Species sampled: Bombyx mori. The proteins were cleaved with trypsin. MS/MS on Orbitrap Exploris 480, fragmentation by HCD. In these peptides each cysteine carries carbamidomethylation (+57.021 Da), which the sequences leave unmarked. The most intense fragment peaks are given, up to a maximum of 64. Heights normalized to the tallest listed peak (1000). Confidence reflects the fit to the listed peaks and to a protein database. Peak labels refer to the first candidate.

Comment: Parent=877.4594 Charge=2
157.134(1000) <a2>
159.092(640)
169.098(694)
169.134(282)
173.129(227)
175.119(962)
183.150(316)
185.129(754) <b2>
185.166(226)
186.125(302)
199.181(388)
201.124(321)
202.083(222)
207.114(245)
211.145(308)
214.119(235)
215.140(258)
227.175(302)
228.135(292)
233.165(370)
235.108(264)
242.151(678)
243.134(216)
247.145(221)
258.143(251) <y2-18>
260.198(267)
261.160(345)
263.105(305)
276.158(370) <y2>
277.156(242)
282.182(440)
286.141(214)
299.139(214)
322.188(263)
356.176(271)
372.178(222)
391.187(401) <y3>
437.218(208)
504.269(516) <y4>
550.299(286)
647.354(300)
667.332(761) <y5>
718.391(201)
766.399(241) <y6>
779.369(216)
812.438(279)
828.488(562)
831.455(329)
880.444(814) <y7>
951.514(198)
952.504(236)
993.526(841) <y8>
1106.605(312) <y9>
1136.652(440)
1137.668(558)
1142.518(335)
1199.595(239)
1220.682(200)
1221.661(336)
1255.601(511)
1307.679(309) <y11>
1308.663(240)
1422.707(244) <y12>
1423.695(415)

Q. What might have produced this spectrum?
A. ALFDSNIINVYLDEK (0.90)

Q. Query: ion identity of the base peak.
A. That's a2 at m/z 157.134, in other words the first 2 residues (AL), charge 1+, minus CO.

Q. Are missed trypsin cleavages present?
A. Zero.